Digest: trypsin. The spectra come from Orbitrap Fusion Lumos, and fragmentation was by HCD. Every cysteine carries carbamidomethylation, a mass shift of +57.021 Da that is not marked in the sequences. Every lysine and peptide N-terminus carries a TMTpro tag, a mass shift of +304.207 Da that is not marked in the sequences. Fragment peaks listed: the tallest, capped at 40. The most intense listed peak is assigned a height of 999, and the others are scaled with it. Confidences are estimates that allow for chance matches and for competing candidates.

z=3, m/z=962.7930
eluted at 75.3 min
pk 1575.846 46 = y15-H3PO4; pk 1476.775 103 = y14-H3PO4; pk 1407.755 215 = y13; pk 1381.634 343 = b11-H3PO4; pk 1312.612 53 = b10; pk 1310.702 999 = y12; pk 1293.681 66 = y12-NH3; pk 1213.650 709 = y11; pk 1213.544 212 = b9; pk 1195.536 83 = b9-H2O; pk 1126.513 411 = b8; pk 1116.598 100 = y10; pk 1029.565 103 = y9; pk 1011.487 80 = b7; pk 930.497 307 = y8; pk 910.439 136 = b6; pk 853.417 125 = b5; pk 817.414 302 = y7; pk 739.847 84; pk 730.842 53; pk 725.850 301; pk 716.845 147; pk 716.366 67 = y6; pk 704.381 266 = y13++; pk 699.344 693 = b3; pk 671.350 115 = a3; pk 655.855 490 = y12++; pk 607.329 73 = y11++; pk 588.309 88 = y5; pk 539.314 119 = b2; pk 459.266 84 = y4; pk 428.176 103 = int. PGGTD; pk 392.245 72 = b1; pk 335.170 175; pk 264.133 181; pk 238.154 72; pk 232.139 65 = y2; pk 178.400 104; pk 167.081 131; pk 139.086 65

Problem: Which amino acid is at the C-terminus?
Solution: That is arginine (R).

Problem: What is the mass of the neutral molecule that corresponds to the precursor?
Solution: The expression (m/z − 1.00728) × 3 evaluates to 2885.357 Da.

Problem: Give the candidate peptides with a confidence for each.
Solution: SFCPGGTDSVS(+79.97)PPPSVITQENLGR, secure